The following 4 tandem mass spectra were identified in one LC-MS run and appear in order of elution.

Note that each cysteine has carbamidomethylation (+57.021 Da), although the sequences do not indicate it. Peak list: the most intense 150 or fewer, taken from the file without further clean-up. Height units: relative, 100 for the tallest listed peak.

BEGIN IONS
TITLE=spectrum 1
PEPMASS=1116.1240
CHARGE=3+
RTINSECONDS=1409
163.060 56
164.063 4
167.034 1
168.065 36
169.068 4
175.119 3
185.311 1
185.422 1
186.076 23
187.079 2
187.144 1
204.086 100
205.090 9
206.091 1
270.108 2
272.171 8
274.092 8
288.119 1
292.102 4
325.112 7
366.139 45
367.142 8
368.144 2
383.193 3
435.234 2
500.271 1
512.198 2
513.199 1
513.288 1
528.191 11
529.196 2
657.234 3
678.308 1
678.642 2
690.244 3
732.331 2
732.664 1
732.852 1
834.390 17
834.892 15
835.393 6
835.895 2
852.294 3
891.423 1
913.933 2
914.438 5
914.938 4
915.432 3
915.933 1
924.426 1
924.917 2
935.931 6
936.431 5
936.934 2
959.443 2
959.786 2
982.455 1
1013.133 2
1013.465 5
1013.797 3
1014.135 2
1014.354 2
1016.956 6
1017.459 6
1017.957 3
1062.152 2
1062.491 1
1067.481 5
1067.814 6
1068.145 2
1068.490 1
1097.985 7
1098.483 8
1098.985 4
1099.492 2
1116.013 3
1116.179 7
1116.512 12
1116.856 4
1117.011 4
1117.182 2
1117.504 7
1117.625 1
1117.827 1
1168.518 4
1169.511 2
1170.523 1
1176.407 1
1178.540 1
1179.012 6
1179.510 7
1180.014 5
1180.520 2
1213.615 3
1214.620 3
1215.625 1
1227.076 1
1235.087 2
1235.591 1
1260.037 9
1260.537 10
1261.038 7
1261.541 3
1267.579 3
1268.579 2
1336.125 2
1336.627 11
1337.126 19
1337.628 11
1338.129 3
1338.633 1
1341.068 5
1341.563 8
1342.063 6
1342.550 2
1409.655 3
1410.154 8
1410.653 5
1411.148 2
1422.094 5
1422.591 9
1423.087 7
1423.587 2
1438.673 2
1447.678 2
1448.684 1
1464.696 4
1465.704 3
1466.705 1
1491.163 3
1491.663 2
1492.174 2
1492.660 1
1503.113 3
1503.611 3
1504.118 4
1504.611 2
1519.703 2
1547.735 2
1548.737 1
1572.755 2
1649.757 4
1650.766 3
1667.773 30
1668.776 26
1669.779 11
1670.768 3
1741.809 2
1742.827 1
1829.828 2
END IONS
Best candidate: EASIVGENETYPR plus an N-glycan near 1882 Da; its composition is open
Estimated confidence: 90%
Annotated peaks: 168.07 HexNAc-2H2O, 169.07 HexNAc-2H2O isotope, 175.12 y1, 186.08 HexNAc-H2O, 187.08 HexNAc-H2O isotope, 204.09 HexNAc, 205.09 HexNAc isotope, 206.09 HexNAc 2nd isotope, 270.11 b3-H2O, 272.17 y2, 274.09 NeuAc-H2O, 288.12 b3, 292.10 NeuAc, 366.14 HexHexNAc, 367.14 HexHexNAc isotope, 368.14 HexHexNAc 2nd isotope, 383.19 b4-H2O, 435.23 y3, 500.27 b5, 512.20 HexHexNAcFuc, 513.20 HexHexNAcFuc isotope, 528.19 Hex2HexNAc, 529.20 Hex2HexNAc isotope, 657.23 HexHexNAcNeuAc, 678.31 Y3+++, 678.64 Y3+++ isotope, 732.33 Y4+++, 732.66 Y4+++ isotope, 732.85 Y0++, 834.39 Y1++, 834.89 Y1++ isotope, 835.39 Y1++ 2nd isotope, 835.90 Y1++ 3rd isotope, 935.93 Y2++, 936.43 Y2++ isotope, 936.93 Y2++ 2nd isotope, 1016.96 Y3++, 1017.46 Y3++ isotope, 1017.96 Y3++ 2nd isotope, 1097.99 Y4++, 1098.48 Y4++ isotope, 1098.99 Y4++ 2nd isotope, 1099.49 Y4++ 3rd isotope, 1179.01 Y5++, 1179.51 Y5++ isotope, 1180.01 Y5++ 2nd isotope, 1180.52 Y5++ 3rd isotope, 1464.70 Y0, 1465.70 Y0 isotope, 1466.71 Y0 2nd isotope, 1667.77 Y1, 1668.78 Y1 isotope, 1669.78 Y1 2nd isotope, 1670.77 Y1 3rd isotope

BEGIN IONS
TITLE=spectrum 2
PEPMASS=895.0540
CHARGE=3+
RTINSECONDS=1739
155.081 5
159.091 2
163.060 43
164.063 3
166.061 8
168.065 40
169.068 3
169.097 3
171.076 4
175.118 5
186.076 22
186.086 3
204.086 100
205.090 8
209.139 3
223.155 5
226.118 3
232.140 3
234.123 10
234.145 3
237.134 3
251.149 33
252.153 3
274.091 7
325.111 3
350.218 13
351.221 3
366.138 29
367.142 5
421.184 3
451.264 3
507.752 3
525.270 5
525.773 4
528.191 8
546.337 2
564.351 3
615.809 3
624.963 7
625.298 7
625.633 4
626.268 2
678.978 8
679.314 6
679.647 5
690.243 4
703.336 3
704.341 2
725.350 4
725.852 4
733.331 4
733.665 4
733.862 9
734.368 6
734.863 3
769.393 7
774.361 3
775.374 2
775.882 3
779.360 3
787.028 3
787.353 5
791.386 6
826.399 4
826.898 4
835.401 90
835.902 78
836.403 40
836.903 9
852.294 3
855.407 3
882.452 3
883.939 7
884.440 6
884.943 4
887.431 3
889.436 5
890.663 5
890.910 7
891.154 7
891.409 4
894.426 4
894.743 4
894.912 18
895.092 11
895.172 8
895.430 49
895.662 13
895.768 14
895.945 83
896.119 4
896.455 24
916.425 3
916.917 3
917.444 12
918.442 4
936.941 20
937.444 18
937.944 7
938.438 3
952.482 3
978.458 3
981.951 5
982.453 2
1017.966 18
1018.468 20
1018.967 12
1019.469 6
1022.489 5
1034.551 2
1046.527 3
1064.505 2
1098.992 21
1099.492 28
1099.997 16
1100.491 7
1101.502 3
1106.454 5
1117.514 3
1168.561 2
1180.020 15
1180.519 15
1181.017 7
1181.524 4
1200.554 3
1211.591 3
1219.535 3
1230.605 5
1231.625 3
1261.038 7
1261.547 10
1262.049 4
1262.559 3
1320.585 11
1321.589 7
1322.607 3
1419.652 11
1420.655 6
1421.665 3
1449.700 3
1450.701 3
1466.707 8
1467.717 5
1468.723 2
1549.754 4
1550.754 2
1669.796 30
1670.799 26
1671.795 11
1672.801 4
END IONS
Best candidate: LHVTLYN(HexNAc2Hex5)CSFGR
Estimated confidence: 90%
Mods: an N-glycan of composition HexNAc2Hex5 on N7
Theoretical neutral mass: 2682.1365 Da
Mass error: +1.4 ppm
Annotated peaks: 168.07 HexNAc-2H2O, 169.07 HexNAc-2H2O isotope, 175.12 y1, 186.08 HexNAc-H2O, 204.09 HexNAc, 205.09 HexNAc isotope, 209.14 internal-HV-CO, 223.16 a2, 232.14 y2, 237.13 internal-HV, 251.15 b2, 252.15 b2 isotope, 350.22 b3, 351.22 b3 isotope, 366.14 HexHexNAc, 367.14 HexHexNAc isotope, 451.26 b4, 528.19 Hex2HexNAc, 546.34 b5-H2O, 564.35 b5, 624.96 Y2+++, 625.30 Y2+++ isotope, 625.63 Y2+++ 2nd isotope, 626.27 y5, 678.98 Y3+++, 679.31 Y3+++ isotope, 679.65 Y3+++ 2nd isotope, 733.86 Y0++, 734.37 Y0++ isotope, 734.86 Y0++ 2nd isotope, 835.40 Y1++, 835.90 Y1++ isotope, 836.40 Y1++ 2nd isotope, 836.90 Y1++ 3rd isotope, 936.94 Y2++, 937.44 Y2++ isotope, 937.94 Y2++ 2nd isotope, 938.44 Y2++ 3rd isotope, 1017.97 Y3++, 1018.47 Y3++ isotope, 1018.97 Y3++ 2nd isotope, 1019.47 Y3++ 3rd isotope, 1098.99 Y4++, 1099.49 Y4++ isotope, 1100.00 Y4++ 2nd isotope, 1100.49 Y4++ 3rd isotope, 1117.51 y9, 1180.02 Y5++, 1180.52 Y5++ isotope, 1181.02 Y5++ 2nd isotope, 1181.52 Y5++ 3rd isotope, 1466.71 Y0, 1467.72 Y0 isotope, 1468.72 Y0 2nd isotope, 1669.80 Y1, 1670.80 Y1 isotope, 1671.80 Y1 2nd isotope, 1672.80 Y1 3rd isotope

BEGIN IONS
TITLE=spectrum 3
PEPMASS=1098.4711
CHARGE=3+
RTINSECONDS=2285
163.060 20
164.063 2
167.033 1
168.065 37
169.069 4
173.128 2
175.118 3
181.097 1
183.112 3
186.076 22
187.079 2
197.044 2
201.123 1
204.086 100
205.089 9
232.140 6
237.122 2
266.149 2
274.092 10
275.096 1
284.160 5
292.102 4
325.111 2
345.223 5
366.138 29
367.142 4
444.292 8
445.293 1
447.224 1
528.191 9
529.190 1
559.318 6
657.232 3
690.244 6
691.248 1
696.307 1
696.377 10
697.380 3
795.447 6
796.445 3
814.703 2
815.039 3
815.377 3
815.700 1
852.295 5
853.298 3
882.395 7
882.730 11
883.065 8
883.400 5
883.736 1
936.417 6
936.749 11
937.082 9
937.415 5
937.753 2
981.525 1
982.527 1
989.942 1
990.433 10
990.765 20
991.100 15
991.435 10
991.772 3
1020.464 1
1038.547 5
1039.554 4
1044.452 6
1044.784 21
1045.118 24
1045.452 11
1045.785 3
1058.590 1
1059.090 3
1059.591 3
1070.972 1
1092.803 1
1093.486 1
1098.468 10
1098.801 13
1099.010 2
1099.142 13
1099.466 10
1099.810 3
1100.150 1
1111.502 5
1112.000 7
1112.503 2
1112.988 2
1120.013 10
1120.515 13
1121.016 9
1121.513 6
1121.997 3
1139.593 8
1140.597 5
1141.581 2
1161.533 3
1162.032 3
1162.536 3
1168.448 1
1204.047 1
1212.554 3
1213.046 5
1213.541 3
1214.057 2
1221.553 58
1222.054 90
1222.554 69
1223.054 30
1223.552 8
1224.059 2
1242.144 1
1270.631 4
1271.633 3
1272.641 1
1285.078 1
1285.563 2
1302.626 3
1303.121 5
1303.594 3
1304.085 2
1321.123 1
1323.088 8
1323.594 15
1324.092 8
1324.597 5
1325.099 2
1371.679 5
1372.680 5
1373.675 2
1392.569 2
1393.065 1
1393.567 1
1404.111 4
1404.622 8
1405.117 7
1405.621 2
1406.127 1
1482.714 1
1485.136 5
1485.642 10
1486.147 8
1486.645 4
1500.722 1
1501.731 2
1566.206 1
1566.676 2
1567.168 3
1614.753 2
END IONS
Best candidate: VTTYCNETMTGWVHDVLGR with an N-glycan of about 1054 Da, composition not settled
Estimated confidence: 90%
Annotated peaks: 168.07 HexNAc-2H2O, 169.07 HexNAc-2H2O isotope, 173.13 a2, 175.12 y1, 183.11 b2-H2O, 186.08 HexNAc-H2O, 187.08 HexNAc-H2O isotope, 201.12 b2, 204.09 HexNAc, 205.09 HexNAc isotope, 232.14 y2, 284.16 b3-H2O, 345.22 y3, 366.14 HexHexNAc, 367.14 HexHexNAc isotope, 444.29 y4, 445.29 y4 isotope, 447.22 b4-H2O, 528.19 Hex2HexNAc, 529.19 Hex2HexNAc isotope, 559.32 y5, 696.38 y6, 697.38 y6 isotope, 795.45 y7, 796.45 y7 isotope, 814.70 Y1+++, 815.04 Y1+++ isotope, 815.38 Y1+++ 2nd isotope, 882.40 Y2+++, 882.73 Y2+++ isotope, 883.07 Y2+++ 2nd isotope, 883.40 Y2+++ 3rd isotope, 936.42 Y3+++, 936.75 Y3+++ isotope, 937.08 Y3+++ 2nd isotope, 937.42 Y3+++ 3rd isotope, 981.53 y8, 982.53 y8 isotope, 990.43 Y4+++, 990.77 Y4+++ isotope, 991.10 Y4+++ 2nd isotope, 991.44 Y4+++ 3rd isotope, 1038.55 y9, 1039.55 y9 isotope, 1044.45 Y5+++, 1044.78 Y5+++ isotope, 1045.12 Y5+++ 2nd isotope, 1045.45 Y5+++ 3rd isotope, 1098.47 precursor+++, 1098.80 precursor+++ isotope, 1099.14 precursor+++ 2nd isotope, 1120.01 Y0++, 1120.52 Y0++ isotope, 1121.02 Y0++ 2nd isotope, 1121.51 Y0++ 3rd isotope, 1139.59 y10, 1140.60 y10 isotope, 1221.55 Y1++, 1222.05 Y1++ isotope, 1222.55 Y1++ 2nd isotope, 1223.05 Y1++ 3rd isotope, 1270.63 y11, 1271.63 y11 isotope, 1272.64 y11 2nd isotope, 1323.09 Y2++, 1323.59 Y2++ isotope, 1324.09 Y2++ 2nd isotope, 1324.60 Y2++ 3rd isotope, 1371.68 y12, 1372.68 y12 isotope, 1373.68 y12 2nd isotope, 1404.11 Y3++, 1404.62 Y3++ isotope, 1405.12 Y3++ 2nd isotope, 1405.62 Y3++ 3rd isotope, 1482.71 y13-H2O, 1485.14 Y4++, 1485.64 Y4++ isotope, 1486.15 Y4++ 2nd isotope, 1486.65 Y4++ 3rd isotope, 1500.72 y13, 1501.73 y13 isotope, 1614.75 y14

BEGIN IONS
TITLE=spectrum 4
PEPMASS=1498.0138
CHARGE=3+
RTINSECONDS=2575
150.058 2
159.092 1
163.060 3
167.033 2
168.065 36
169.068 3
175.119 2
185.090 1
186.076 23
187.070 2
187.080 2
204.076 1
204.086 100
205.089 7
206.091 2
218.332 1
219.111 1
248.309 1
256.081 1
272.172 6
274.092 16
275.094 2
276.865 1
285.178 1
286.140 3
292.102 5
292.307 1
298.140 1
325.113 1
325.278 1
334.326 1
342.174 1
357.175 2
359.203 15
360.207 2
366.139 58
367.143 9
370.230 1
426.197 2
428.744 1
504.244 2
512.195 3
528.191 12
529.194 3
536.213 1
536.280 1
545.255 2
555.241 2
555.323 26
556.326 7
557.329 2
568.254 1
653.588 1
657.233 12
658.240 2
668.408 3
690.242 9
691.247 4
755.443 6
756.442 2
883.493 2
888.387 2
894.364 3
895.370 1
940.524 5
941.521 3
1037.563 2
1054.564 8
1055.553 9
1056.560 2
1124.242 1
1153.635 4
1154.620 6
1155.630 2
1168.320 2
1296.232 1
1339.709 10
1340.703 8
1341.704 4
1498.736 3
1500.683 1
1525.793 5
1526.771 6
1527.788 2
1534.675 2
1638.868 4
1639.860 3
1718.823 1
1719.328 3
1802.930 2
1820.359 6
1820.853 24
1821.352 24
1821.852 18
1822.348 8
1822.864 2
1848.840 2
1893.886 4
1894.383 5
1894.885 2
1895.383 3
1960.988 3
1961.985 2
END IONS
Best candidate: DAVAFTCEPEAQNTTYLWWVNGQSLPVSPR plus an N-glycan near 1054 Da; its composition is open, taking the precursor as the M+1 isotope peak
Estimated confidence: 90%
Annotated peaks: 159.09 imm W, 168.07 HexNAc-2H2O, 169.07 HexNAc-2H2O isotope, 175.12 y1, 185.09 internal-SP, 186.08 HexNAc-H2O, 187.07 b2, 187.08 HexNAc-H2O isotope, 204.09 HexNAc, 205.09 HexNAc isotope, 206.09 HexNAc 2nd isotope, 219.11 internal-AF, 272.17 y2, 286.14 b3, 298.14 internal-PEA, 342.17 y3-NH3, 357.18 b4, 359.20 y3, 360.21 y3 isotope, 366.14 HexHexNAc, 367.14 HexHexNAc isotope, 426.20 internal-PEAQ, 504.24 b5, 528.19 Hex2HexNAc, 529.19 Hex2HexNAc isotope, 555.32 y5, 556.33 y5 isotope, 557.33 y5 2nd isotope, 668.41 y6, 755.44 y7, 756.44 y7 isotope, 883.49 y8, 894.36 b8, 895.37 b8 isotope, 940.52 y9, 941.52 y9 isotope, 1054.56 y10, 1153.64 y11, 1339.71 y12, 1340.70 y12 isotope, 1341.70 y12 2nd isotope, 1525.79 y13, 1638.87 y14, 1639.86 y14 isotope, 1718.82 Y0++, 1719.33 Y0++ isotope, 1820.36 Y1++, 1820.85 Y1++ isotope, 1821.35 Y1++ 2nd isotope, 1821.85 Y1++ 3rd isotope

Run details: Enzymatic digestion was performed using trypsin. The peptide ions were fragmented by HCD.